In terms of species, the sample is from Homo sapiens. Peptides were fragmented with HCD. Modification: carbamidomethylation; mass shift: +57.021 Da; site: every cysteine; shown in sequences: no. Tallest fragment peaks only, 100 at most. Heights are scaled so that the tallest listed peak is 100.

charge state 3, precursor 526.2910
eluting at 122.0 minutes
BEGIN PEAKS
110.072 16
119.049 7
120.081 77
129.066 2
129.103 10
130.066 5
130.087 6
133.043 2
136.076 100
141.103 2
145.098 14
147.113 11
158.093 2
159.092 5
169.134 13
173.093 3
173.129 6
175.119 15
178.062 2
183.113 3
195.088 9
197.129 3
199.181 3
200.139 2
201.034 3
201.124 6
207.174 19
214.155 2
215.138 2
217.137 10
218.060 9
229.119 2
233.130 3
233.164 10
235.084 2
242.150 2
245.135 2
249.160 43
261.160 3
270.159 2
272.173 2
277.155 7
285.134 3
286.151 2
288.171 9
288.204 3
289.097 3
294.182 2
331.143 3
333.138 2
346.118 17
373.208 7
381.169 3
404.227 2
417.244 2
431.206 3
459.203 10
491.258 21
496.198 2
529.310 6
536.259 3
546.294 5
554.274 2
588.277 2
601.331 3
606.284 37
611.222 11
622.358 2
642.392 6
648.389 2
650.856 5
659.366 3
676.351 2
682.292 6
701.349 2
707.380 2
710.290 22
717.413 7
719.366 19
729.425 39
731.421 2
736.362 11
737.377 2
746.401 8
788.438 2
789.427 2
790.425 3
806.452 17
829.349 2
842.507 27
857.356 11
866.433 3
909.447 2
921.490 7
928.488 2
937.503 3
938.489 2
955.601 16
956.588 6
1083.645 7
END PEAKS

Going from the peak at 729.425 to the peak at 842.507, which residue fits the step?
Difference 113.082, in line with leucine or isoleucine (L/I) (residue mass 113.084).

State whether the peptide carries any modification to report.
No, none.

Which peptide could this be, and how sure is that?
1) YLGCQLISLRPEK [99%]

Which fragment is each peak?
147.113 = y1, 373.208 = y3, 529.310 = y4, 642.392 = y5, 729.425 = y6, 842.507 = y7, 955.601 = y8, 1083.645 = y9, 650.856 = y11 2+, 277.155 = b2, 129.103 = y1-H2O, 130.087 = y1-NH3, 130.066 = y2-NH3 2+, 249.160 = a2, 331.143 = int. LGC, 346.118 = int. GCQ, 459.203 = int. LGCQ, 133.043 = imm(C(cam)), 136.076 = imm(Y)

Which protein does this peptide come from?
Mucin-16 (MUC16, Q8WXI7), residues 14123 to 14135.

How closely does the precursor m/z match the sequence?
The calculated m/z comes out at 526.2887, for an error of +4.4 ppm.

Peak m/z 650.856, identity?
Ion y11 2+ is the peak at m/z 650.856: the last 11 residues (GCQLISLRPEK), charge 2+.